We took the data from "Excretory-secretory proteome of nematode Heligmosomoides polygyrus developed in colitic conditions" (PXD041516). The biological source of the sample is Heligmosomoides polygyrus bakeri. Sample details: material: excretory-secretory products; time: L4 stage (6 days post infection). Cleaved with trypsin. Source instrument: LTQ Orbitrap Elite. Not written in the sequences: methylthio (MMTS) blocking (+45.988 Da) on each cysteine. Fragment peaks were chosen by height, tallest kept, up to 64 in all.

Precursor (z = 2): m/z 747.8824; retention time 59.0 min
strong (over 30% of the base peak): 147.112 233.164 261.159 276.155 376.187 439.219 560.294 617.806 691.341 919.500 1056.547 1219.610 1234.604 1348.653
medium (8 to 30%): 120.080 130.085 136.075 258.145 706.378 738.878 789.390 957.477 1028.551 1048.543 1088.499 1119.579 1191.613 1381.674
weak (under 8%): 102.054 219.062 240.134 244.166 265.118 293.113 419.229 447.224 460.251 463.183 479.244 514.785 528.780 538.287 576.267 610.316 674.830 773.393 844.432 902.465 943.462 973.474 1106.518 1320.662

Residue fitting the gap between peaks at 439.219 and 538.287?
The observed gap, 99.068, agrees with the residue mass of valine (V), 99.068.

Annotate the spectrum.
147.112 y1
276.155 y2
439.219 y3
538.287 y4
706.378 y6
919.500 y8
460.251 y8^2
1048.543 y9
1119.579 y10
560.294 y10^2
1234.604 y11
617.806 y11^2
1381.674 y12
691.341 y12^2
261.159 b2
376.187 b3
447.224 b4
576.267 b5
789.390 b7
957.477 b9
479.244 b9^2
1056.547 b10
528.780 b10^2
1219.610 b11
1348.653 b12
674.830 b12^2
130.085 y1-NH3
258.145 y2-H2O
902.465 y8-NH3
233.164 a2
419.229 a4
1028.551 a10
1191.613 a11
1320.662 a12
738.878 prec-H2O^2
265.118 YE-CO internal
293.113 YE internal
463.183 FDAE internal
102.054 immonium E
120.080 immonium F
136.075 immonium Y

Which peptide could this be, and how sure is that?
IFDAEGRPAVYEK
Confidence: firm, 99%